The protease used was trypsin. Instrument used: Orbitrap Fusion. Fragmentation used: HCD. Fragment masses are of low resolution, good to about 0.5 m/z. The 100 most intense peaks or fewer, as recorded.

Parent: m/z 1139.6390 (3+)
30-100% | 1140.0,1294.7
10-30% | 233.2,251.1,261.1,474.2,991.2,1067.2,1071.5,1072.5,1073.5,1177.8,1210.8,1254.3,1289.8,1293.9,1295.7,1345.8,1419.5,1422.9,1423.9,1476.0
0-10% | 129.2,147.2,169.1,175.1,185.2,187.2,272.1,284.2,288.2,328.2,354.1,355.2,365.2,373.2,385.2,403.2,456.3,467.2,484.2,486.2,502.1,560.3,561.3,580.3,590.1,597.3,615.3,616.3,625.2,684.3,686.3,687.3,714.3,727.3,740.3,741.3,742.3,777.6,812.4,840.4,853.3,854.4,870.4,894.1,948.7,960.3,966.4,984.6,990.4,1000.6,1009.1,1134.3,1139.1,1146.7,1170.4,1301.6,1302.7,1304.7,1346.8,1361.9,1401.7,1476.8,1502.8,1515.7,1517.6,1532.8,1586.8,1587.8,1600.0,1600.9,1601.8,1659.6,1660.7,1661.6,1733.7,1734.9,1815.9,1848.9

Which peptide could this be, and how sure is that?
TDHILFIASGAFQIAKPSDLIPELQGRLPIR 99%

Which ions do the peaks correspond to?
y1 175.1, y2 288.2, y3 385.2, y10++ 590.1, y25++ 1345.8, y26++ 1419.5, y27++ 1476.0, y28++ 1532.8, y29++ 1600.9, b3 354.1, b4 467.2, b5 580.3, b6 727.3, b7 840.4, b8++ 456.3, b13 1401.7, y13-NH3 1502.8, a7 812.4

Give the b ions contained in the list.
b3, b4, b5, b6, b7, b8 and b13.

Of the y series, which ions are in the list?
y1, y2, y3, y10, y25, y26, y27, y28 and y29.

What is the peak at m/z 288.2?
The signal at m/z 288.2 is annotated y2: the last 2 residues (IR), charge 1+.

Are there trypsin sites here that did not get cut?
The enzyme failed to cut after R27, giving a count of 1.